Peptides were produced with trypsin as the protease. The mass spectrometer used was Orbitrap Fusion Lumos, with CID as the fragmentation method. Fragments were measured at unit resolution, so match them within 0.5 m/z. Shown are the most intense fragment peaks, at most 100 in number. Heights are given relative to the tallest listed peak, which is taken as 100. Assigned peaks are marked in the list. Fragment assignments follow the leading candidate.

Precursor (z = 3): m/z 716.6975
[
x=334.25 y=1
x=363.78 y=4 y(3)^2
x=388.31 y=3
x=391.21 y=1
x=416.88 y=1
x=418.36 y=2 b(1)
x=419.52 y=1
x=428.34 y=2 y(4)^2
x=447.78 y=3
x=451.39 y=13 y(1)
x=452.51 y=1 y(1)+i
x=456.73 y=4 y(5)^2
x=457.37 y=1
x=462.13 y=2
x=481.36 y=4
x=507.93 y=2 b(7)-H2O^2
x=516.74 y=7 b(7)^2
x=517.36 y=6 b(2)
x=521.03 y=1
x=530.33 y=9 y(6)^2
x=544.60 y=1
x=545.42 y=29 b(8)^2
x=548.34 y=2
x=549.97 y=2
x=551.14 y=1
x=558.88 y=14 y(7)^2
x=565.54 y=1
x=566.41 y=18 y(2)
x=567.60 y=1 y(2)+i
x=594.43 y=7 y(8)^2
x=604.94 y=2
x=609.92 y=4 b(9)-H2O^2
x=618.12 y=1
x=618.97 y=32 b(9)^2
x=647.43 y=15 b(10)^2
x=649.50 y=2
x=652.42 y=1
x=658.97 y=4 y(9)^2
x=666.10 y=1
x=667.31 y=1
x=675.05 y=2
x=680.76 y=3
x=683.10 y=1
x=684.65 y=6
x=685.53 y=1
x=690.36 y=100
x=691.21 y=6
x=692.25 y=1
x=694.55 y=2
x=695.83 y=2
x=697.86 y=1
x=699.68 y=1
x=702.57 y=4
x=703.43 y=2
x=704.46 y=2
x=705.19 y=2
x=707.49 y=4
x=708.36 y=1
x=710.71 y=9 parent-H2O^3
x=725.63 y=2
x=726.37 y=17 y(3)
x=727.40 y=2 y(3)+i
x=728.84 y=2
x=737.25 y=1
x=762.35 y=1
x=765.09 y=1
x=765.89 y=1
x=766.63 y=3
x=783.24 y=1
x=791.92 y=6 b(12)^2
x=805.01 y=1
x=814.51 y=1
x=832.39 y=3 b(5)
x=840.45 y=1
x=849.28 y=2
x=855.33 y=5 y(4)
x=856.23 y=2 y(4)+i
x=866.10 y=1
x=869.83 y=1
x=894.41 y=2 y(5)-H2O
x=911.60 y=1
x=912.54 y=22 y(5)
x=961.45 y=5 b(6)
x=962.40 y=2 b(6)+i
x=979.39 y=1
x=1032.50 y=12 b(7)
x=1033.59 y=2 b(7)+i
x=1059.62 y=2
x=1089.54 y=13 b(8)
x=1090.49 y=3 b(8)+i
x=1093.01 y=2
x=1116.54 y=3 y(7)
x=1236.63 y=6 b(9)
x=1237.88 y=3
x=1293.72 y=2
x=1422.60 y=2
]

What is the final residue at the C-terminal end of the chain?
It is lysine (K).

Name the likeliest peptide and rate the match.
[TMTpro]-LVGEEEAGFGEC[Carbamidomethyl]DK[TMTpro] - 99%

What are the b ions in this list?
b1, b2, b5, b6, b7, b8, b9, b10 and b12.

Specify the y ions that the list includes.
y1, y2, y3, y4, y5, y6, y7, y8 and y9.